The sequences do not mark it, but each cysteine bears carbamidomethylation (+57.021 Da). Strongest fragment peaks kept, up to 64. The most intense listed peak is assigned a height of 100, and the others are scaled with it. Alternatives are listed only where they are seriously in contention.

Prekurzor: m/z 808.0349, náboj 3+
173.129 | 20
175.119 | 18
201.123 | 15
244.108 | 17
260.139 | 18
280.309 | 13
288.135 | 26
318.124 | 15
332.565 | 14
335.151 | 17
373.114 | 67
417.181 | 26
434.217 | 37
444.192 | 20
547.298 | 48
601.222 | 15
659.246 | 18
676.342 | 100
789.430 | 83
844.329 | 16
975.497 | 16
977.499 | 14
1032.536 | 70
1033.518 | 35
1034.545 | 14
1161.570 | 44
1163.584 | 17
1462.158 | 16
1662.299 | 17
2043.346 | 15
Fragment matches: 175.119 is y1 | 335.151 is y2 | 434.217 is y3 | 547.298 is y4 | 676.342 is y5 | 789.430 is y6 | 975.497 is y7 | 1032.536 is y8 | 1161.570 is y9 | 288.135 is b2 | 417.181 is b3 | 318.124 is y2-NH3 | 659.246 is b5-H2O | 260.139 is a2 | 244.108 is internal GW
Suggested sequence: TWEMELPCDVEGWIEIVCR 0.99
Chemical formula: C106H160N26O33S3 | Source protein: Oxidoreductase molybdopterin-binding domain-containing protein (ASPBRDRAFT_173972, A0A1L9UNY7) | Observed mass: 2421.083 Da | Residues the ladder does not order: T1-W2, M4-V10

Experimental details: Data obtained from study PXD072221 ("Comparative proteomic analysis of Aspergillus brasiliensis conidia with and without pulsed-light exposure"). Organism(s): Aspergillus brasiliensis CBS 101740. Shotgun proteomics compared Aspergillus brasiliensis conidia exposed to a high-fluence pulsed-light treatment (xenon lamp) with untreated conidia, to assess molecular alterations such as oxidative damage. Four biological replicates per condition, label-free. Sample details: strain: CBS 101740; material: conidia; treatment: untreated control; dose: 0 J/cm2. The peptides come from proteins digested with trypsin. Instrument = Q Exactive HF.